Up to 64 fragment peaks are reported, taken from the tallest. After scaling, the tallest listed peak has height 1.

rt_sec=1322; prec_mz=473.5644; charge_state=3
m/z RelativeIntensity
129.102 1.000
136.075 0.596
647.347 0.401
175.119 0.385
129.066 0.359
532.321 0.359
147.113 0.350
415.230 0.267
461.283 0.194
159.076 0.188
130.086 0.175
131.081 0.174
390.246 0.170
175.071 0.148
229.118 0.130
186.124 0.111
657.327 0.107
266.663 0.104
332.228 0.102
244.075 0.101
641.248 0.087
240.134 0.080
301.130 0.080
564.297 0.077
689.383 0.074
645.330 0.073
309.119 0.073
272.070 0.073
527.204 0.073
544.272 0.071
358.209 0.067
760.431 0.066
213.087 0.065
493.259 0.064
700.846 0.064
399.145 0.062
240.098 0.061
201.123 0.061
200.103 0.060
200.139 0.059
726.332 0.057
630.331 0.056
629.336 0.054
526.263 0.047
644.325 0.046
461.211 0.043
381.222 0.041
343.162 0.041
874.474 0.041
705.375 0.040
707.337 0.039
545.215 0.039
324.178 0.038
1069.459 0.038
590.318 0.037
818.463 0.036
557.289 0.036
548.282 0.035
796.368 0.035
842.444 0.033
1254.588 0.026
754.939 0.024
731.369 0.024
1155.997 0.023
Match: QC(cam)QQNLDAASKR, probability 0.99
Formula: C55H95N21O21S
Monoisotopic mass: 1417.6732 Da
Mass error: -1.3 ppm
Matched intensity: 30%
Cleavages seen: 7 of 11
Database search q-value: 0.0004
Protein's organism: Homo sapiens
Neutral mass: 1417.671 Da
Residues whose order the peaks leave open: Q1-Q4, S10-K11
Peak annotations:
  175.119 y1
  266.663 y5^2+
  272.070 b2-NH3
  324.178 y6^2+
  343.162 internal NLD
  358.209 internal AASK
  390.246 y3
  399.145 b3-H2O
  461.283 y4
  493.259 y9-NH3^2+
  527.204 b4-H2O
  532.321 y5
  545.215 b4
  557.289 y10-NH3^2+
  629.336 y6-H2O
  641.248 b5-H2O
  647.347 y6
  760.431 y7
  874.474 y8

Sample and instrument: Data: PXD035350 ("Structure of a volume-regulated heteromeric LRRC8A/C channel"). The study covers Homo sapiens and Mus musculus. For digestion, trypsin was used. The spectra were recorded on Orbitrap Exploris 480.